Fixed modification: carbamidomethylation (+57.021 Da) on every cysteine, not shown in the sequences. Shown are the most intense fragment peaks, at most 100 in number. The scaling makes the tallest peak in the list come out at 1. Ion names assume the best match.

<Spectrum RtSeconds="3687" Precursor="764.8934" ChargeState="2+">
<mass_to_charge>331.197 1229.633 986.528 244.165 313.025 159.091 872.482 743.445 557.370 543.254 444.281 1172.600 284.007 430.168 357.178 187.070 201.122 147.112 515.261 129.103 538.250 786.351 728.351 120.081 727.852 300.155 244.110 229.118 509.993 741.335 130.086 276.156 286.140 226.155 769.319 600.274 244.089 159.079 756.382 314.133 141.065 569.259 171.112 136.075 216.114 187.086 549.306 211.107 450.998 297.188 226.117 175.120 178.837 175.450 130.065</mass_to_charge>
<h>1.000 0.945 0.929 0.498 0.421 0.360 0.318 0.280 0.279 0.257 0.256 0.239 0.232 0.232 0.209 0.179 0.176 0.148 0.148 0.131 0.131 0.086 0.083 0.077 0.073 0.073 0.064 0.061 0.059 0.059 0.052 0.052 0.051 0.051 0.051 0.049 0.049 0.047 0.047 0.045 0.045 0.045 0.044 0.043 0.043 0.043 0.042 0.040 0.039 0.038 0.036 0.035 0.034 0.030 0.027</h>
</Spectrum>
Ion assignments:
mz,ion
129.103,y1-18
130.086,y1-17
147.112,y1
159.079,a2
159.091,imm W
171.112,int. IG
187.070,b2
201.122,int. IS
216.114,int. GW-28
226.155,y2-18
229.118,int. DI
244.110,int. GW
244.165,y2
286.140,int. DIG
300.155,b3
331.197,y3
357.178,b4
430.168,int. WNE
444.281,y4
515.261,a5
543.254,b5
557.370,y5
743.445,y6
756.382,parent-17^2
769.319,b7-17
786.351,b7
872.482,y7
986.528,y8
1172.600,y9
1229.633,y10
Likeliest peptide: ADIGWNEWIISPK (prob. 0.99)
Calculated monoisotopic mass: 1527.7722 Da; Precursor mass error: +0.0 ppm; Cleavages seen: 11 of 12; Protein match: Growth/differentiation factor 10 (GDF10, P55107); Neutral mass: 1527.772 Da

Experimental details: The biological source of the sample is Homo sapiens. Frag. method: HCD.